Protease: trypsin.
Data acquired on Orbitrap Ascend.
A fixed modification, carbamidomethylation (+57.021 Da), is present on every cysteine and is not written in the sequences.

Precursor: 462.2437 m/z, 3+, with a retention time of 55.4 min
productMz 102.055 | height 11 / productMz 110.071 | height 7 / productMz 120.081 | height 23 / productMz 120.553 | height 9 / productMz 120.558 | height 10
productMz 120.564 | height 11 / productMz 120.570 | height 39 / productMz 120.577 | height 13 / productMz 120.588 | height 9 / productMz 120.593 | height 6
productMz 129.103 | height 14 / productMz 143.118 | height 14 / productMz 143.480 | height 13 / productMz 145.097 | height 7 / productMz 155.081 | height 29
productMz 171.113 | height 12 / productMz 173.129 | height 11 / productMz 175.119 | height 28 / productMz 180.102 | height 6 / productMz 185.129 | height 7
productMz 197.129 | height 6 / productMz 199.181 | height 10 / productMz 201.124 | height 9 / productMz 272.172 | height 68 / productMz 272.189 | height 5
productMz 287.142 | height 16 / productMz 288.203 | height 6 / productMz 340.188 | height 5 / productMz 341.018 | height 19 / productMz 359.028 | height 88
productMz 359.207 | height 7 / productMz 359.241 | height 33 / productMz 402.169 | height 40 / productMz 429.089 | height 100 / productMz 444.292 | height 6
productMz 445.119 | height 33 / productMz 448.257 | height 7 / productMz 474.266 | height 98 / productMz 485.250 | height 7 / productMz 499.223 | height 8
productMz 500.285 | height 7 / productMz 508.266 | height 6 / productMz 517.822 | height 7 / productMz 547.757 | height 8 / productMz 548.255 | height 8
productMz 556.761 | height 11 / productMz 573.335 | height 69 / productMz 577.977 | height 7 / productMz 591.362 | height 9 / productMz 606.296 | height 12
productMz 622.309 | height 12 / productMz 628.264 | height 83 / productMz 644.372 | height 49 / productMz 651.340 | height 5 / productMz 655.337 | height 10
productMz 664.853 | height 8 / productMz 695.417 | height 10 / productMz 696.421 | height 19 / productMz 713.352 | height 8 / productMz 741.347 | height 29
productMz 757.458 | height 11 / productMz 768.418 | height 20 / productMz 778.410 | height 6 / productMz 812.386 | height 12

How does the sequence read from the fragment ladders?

The precursor at m/z 462.2437 with charge 3+ has a neutral mass of 1383.709 Da.

y fragments, read from the C-terminus, starting with one water and one proton (19.018):
y1 175.119: +156.101 = R
y2 288.203: +113.084 = L/I
y3 359.241: +71.038 = A
y4 474.266: +115.025 = D
y5 573.335: +99.069 = V
y6 644.372: +71.037 = A
y7 757.458: +113.086 = L/I
Step from the last y ion to MH+: 627.26 = a gap, left open

Reading from the N-terminal end, the b series starts at a proton (1.007):
b? 287.142: +286.135 = a gap, left open
b? 402.169: +115.027 = D
b? 499.223: +97.054 = P
b? 628.264: +129.041 = E
b? 741.347: +113.083 = L/I
b? 812.386: +71.039 = A

Combined: [286.135]DPELAVDALR. These steps give only the mass of each gap. L = Leu or Ile.

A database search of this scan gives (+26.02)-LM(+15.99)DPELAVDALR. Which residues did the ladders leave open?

(+26.02)-LM(+15.99) accounts for the 286.135 gap (calc. 286.135).
The whole peptide comes to 1383.707 Da, against 1383.709 measured.

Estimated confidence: 90%
Peak annotations:
  474.266 y4
  628.264 b5
  573.335 y5
  644.372 y6
  402.169 b3
  359.241 y3
  741.347 b6
  175.119 y1
  287.142 b2
  812.386 b7
  757.458 y7
  102.055 imm(E)
  713.352 a6
  499.223 b4
  288.203 y2
  340.188 internal PEL